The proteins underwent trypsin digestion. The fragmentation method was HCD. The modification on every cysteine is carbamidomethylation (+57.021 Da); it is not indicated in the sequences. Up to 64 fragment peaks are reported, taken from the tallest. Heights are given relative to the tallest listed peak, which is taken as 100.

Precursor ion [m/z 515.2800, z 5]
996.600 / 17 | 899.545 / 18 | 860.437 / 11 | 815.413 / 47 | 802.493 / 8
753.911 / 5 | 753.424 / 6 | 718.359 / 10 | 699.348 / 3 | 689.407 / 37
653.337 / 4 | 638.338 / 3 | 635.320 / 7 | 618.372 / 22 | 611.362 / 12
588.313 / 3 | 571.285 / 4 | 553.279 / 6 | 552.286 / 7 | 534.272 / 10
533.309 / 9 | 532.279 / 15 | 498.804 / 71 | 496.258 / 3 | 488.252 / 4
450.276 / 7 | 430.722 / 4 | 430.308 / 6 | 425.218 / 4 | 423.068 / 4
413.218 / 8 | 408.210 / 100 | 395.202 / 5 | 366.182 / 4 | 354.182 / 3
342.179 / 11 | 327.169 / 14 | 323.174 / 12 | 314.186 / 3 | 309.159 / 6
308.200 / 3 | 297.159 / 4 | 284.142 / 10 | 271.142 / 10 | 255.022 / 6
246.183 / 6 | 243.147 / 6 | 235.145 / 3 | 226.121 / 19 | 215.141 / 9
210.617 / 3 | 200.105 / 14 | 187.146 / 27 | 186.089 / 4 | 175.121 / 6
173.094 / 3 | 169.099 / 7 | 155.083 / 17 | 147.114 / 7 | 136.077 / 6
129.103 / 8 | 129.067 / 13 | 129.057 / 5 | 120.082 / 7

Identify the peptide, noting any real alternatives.
GAAAAATGQPGTAPAGTPGAPPLAGMAIVK [0.99]

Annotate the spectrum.
129.07 (b2); 129.10 (y1-18); 147.11 (y1); 200.11 (b3); 226.12 (internal PAG); 243.15 (a4); 246.18 (y2); 271.14 (b4); 297.16 (internal APAG); 308.20 (internal PPL); 314.19 (a5); 323.17 (internal PGAP); 327.17 (internal PGTA); 342.18 (b5); 413.22 (b6); 430.31 (y4); 450.28 (y9^2); 496.26 (b7-18); 498.80 (y10^2); 533.31 (internal PGAPPL); 553.28 (b8-18); 571.29 (b8); 611.36 (y13^2); 618.37 (y6); 689.41 (y7); 699.35 (b9); 802.49 (y8); 899.55 (y9); 996.60 (y10)

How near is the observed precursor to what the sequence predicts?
+6.1 ppm, based on a calculated m/z of 515.2769.

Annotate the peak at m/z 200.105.
Identity of m/z 200.105: b3 - the first 3 residues (GAA), charge 1+.

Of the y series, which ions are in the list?
y1, y2, y4, y6, y7, y8, y9, y10 and y13.